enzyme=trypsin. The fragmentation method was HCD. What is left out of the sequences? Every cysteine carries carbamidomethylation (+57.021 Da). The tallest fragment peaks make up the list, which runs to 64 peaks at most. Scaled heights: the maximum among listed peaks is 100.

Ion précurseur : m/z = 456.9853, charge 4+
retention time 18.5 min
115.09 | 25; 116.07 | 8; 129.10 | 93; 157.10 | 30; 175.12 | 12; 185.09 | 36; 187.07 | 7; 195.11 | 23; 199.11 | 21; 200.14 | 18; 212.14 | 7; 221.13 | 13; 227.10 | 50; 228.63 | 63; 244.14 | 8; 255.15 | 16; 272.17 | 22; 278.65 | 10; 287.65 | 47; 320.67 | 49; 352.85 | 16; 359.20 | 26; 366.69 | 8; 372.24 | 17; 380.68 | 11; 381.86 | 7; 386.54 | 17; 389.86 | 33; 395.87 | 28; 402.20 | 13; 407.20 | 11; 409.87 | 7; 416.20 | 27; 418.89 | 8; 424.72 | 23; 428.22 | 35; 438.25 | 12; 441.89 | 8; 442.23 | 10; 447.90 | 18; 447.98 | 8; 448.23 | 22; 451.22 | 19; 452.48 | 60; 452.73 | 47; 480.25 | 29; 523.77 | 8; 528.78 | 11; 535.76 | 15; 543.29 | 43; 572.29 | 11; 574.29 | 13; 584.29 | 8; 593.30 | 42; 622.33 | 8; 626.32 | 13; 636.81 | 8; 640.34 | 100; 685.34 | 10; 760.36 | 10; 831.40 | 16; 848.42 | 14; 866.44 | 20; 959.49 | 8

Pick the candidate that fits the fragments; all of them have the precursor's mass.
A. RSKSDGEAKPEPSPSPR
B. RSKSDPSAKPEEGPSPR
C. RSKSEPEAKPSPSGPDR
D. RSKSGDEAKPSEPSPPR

Answer: A, RSKSDGEAKPEPSPSPR. Ion types: b and y; matched: 25 for A, 10 for B, 4 for C and 18 for D.

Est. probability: 0.99
Marked peaks: 157.10 (int(PS-CO)) | 175.12 (y1) | 185.09 (int(PS)) | 187.07 (int(GE)) | 199.11 (int(PE-CO)) | 200.14 (int(AK)) | 221.13 (b4-H2O++) | 227.10 (int(PE)) | 228.63 (y4++) | 244.14 (b2) | 255.15 (y2-NH3) | 272.17 (y2) | 278.65 (b5-H2O++) | 287.65 (b5++) | 320.67 (y6++) | 352.85 (b10+++) | 359.20 (y3) | 372.24 (b3) | 380.68 (b7++) | 395.87 (b11+++) | 407.20 (b8-H2O++) | 416.20 (b8++) | 424.72 (y8-H2O++) | 428.22 (b12+++) | 438.25 (y4-H2O) | 452.48 (precursor-H2O++++) | 452.73 (precursor-NH3++++) | 480.25 (b9++) | 528.78 (b10++) | 543.29 (y5) | 574.29 (b5) | 584.29 (b11-H2O++) | 593.30 (b11++) | 622.33 (y6-H2O) | 626.32 (y12++) | 640.34 (y6) | 685.34 (b13++) | 760.36 (b7) | 831.40 (b8) | 848.42 (y8-H2O) | 866.44 (y8) | 959.49 (b9)